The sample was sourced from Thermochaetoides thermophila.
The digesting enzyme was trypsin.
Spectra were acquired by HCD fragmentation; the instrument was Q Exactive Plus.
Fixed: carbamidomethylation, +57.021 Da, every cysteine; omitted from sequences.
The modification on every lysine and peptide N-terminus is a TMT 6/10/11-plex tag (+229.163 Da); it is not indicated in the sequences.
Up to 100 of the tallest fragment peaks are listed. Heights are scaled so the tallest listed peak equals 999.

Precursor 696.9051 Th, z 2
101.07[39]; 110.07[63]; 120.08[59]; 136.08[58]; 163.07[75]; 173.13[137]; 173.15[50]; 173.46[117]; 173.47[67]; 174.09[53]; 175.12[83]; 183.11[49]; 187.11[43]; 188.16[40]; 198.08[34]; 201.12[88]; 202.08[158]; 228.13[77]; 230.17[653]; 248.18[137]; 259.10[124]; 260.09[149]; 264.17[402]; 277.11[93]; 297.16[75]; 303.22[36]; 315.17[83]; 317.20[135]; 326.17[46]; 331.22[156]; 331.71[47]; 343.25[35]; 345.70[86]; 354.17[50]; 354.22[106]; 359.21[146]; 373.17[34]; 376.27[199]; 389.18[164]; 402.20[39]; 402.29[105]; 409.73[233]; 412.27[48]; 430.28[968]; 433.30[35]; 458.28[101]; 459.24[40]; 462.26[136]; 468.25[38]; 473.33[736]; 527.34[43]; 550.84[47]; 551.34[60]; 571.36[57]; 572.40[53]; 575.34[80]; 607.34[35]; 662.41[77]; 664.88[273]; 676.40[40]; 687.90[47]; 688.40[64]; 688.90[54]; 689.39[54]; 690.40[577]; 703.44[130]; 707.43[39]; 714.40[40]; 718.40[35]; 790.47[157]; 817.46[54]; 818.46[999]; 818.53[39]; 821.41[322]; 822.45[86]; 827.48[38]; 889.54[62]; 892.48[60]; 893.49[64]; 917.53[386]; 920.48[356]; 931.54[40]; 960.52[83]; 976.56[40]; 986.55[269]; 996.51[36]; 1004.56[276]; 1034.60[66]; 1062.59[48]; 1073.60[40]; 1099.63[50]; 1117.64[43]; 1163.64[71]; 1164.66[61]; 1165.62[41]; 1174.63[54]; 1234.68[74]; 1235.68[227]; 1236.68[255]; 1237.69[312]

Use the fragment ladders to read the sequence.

Precursor neutral mass is 1391.796 Da (m/z 696.9051, charge state 2+).

With water plus a proton (19.018) as the starting point, the y ladder from the C-terminus reads:
y1 376.27: +357.25 = K(+229.16)
y2 473.33: +97.06 = P
y3 572.40: +99.07 = V
y4 703.44: +131.04 = M
y5 818.46: +115.02 = D
y6 931.54: +113.08 = L/I
y7 1062.59: +131.05 = M
Interval from the last y ion to the full peptide (MH+): 330.21 = T with the terminal +229.16

b ladder from the N-terminus, baseline proton = 1.007:
b1 331.22: +330.21 = T with the terminal +229.16
b2 462.26: +131.04 = M
b3 575.34: +113.08 = L/I
b5 821.41: +246.07 = a mass that would fit D + M
b6 920.48: +99.07 = V
The last b ion falls 454.31 short of MH+ minus water, which corresponds to a mass that would fit K(+229.16) + P

The spectrum matches TMIDMVPK, whose calculated mass is 1391.792 Da. These steps cannot tell L from I.

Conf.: confident
Interpreted peaks:
818.46  y5
473.33  y2
230.17  tag ion
920.48  b6
821.41  b5
409.73  y5²⁺
376.27  y1
331.22  b1
462.26  b2
703.44  y4
575.34  b3
688.40  precursor-H2O²⁺ isotope
893.49  a6 isotope
892.48  a6
572.40  y3
1062.59  y7
687.90  precursor-H2O²⁺
931.54  y6
303.22  a1